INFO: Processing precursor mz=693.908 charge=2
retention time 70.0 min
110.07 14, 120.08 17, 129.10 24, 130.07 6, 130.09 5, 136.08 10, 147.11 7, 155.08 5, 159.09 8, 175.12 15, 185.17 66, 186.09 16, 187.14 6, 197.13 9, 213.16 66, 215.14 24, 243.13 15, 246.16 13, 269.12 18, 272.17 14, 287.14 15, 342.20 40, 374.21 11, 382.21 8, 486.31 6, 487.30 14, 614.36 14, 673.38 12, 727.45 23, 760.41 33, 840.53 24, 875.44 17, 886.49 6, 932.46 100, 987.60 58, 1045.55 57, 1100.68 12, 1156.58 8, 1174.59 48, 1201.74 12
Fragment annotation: 120.08 is F immonium; 175.12 is y1; 186.09 is b2; 269.12 is b3-H2O; 272.17 is y2; 287.14 is b3; 382.21 is b4-H2O; 486.31 is y4; 614.36 is y5; 727.45 is y6; 840.53 is y7; 987.60 is y8; 1100.68 is y9; 1201.74 is y10
Possible identities:
  GQTIFIIQTIPR (confidence 0.99)
Modifications: none | Molecular formula: C64H107N17O17 | Calculated mass: 1385.8031 Da | Cleavages seen: 9 of 11 | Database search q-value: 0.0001 | Source protein: Phosphoribosyl pyrophosphate synthase-associated protein 1 isoform X1 (prpsap1, A0AC58IL06) | Observed mass: 1385.801 Da | Order not fixed by the main ion series: G1-Q2, T9-I10
Looks chimeric with: VLEIGDSWLQAR [z=2] - 213.16 is b2; 246.16 is y2; 342.20 is b3; 374.21 is y3; 487.30 is y4; 673.38 is y5; 760.41 is y6; 875.44 is y7; 932.46 is y8; 1045.55 is y9; 1174.59 is y10

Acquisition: Origin (species): Danio rerio. Recorded for this sample: material: gastrointestinal tract. Enzymatic digestion was performed using trypsin. Measured on Q Exactive HF (HCD).